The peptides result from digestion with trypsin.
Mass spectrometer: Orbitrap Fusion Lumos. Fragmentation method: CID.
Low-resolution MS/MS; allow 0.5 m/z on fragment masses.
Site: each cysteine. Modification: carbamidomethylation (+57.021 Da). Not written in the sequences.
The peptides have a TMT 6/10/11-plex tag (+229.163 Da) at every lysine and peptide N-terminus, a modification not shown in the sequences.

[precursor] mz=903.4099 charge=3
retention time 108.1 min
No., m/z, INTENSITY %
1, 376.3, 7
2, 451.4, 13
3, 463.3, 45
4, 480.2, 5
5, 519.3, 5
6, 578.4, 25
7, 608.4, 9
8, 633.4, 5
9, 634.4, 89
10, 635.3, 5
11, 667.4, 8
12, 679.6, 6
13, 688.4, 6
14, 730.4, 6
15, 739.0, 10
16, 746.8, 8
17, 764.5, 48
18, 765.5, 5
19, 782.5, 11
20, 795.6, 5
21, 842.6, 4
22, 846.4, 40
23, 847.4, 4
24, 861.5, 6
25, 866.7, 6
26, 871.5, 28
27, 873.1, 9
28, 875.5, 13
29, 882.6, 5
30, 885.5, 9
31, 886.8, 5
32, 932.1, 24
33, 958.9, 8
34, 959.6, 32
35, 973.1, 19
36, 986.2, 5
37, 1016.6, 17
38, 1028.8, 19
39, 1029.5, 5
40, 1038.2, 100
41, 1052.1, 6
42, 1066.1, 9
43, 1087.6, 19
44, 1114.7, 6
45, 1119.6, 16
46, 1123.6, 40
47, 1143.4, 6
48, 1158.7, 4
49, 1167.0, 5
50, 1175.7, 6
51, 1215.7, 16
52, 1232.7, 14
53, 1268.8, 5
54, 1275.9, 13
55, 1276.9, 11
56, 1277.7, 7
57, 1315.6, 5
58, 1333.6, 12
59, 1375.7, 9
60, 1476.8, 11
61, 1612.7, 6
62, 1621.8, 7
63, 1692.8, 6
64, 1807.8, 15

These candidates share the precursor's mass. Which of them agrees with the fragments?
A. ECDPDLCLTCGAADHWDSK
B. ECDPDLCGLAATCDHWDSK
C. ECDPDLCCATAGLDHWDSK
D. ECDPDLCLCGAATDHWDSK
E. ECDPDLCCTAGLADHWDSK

A, peptide ECDPDLCLTCGAADHWDSK. A count of matched b and y ions gives 33 for A, 23 for B, 23 for C, 25 for D and 24 for E.

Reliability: near certain, 99%
Peak annotations: {"376.3": "y1", "451.4": "y5^2", "463.3": "y2", "519.3": "b2", "578.4": "y3", "608.4": "y9^2", "634.4": "b3", "635.3": "b3 iso1", "667.4": "b9^2", "679.6": "y10-H2O^2", "688.4": "y10^2", "739.0": "y11^2", "764.5": "y4", "765.5": "y4 iso1", "795.6": "y12^2", "846.4": "b5", "847.4": "b5 iso1", "875.5": "y13^2", "932.1": "y14^2", "959.6": "b6", "973.1": "b15^2", "1016.6": "y6", "1038.2": "y16^2", "1066.1": "b16^2", "1087.6": "y7", "1114.7": "b17-H2O^2", "1119.6": "b7", "1123.6": "b17^2", "1158.7": "y8", "1175.7": "y18^2", "1215.7": "y9", "1232.7": "b8", "1315.6": "b9-H2O", "1333.6": "b9", "1375.7": "y10", "1476.8": "y11", "1621.8": "b12", "1692.8": "b13", "1807.8": "b14"}